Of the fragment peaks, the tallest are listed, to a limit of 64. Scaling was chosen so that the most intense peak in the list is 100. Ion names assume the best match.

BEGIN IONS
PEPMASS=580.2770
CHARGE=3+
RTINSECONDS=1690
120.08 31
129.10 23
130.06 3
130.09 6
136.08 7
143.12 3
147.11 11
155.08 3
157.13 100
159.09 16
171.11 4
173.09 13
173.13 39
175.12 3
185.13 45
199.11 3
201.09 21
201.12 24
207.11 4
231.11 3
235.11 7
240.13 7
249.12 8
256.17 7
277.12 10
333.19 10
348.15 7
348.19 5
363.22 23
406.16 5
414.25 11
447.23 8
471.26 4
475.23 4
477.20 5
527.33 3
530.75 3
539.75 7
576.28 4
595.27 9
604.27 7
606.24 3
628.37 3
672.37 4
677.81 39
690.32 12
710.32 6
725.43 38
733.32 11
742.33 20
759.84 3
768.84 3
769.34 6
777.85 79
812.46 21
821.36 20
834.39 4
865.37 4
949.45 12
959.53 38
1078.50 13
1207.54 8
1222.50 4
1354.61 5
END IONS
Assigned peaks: 147.11 [y1], 333.19 [y2], 447.23 [y3], 576.28 [y4], 690.32 [y5], 821.36 [y6], 949.45 [y7], 475.23 [y7 2+], 1078.50 [y8], 539.75 [y8 2+], 1207.54 [y9], 604.27 [y9 2+], 1354.61 [y10], 677.81 [y10 2+], 742.33 [y11 2+], 777.85 [y12 2+], 834.39 [y13 2+], 185.13 [b2], 256.17 [b3], 129.10 [y1-H2O], 130.09 [y1-NH3], 530.75 [y8-H2O 2+], 595.27 [y9-H2O 2+], 733.32 [y11-H2O 2+], 768.84 [y12-H2O 2+], 769.34 [y12-NH3 2+], 157.13 [a2], 173.09 [int AE-CO], 201.09 [int AE], 249.12 [int EF-CO], 277.12 [int EF], 348.15 [int AEF], 406.16 [int EFE], 477.20 [int AEFE], 120.08 [immonium F], 159.09 [immonium W]
Shortlist:
#1 ALAEFEEKMNENWK (confidence 0.99)
Molecular formula: C77H115N19O25S | Calculated mass: 1737.8032 Da | Share of listed intensity explained: 68% | Precursor neutral mass: 1737.809 Da

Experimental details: Origin (species): Homo sapiens. Conditions of this sample: strain: HEK293T; material: cells. The digestion used trypsin. The spectra were recorded with HCD fragmentation.